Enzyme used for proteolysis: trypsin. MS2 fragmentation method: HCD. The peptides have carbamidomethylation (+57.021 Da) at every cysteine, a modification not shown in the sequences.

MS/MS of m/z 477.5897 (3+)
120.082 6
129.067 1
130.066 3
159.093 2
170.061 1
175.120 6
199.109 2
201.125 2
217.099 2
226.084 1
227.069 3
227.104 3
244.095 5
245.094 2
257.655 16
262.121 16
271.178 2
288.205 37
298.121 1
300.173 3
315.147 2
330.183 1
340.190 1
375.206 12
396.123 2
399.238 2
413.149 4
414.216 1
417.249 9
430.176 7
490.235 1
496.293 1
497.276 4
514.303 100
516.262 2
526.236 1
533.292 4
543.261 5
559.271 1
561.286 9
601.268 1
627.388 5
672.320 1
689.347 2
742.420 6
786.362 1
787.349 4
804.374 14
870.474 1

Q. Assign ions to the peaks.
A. 175.120: y1 | 288.205: y2 | 417.249: y3 | 514.303: y4 | 257.655: y4 2+ | 627.388: y5 | 742.420: y6 | 870.474: y7 | 262.121: b2 | 375.206: b3 | 561.286: b4 | 689.347: b5 | 804.374: b6 | 271.178: y2-NH3 | 399.238: y3-H2O | 496.293: y4-H2O | 497.276: y4-NH3 | 245.094: b2-NH3 | 672.320: b5-NH3 | 786.362: b6-H2O | 787.349: b6-NH3 | 533.292: a4 | 199.109: int PE-CO | 227.104: int PE | 244.095: int QD | 300.173: int LW | 315.147: int WQ | 340.190: int LPE | 414.216: int NLW | 430.176: int WQD | 543.261: int LWQD | 120.082: Imm-F | 159.093: Imm-W

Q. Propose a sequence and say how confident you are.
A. FNLWQDLPEIR (confidence 99%)

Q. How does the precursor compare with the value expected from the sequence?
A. The m/z should be 477.5857 in theory, so the error is +8.3 ppm.

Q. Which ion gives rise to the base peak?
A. The ion y4 accounts for m/z 514.303: the last 4 residues (PEIR), charge 1+.

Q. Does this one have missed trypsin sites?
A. Missed cleavages: none.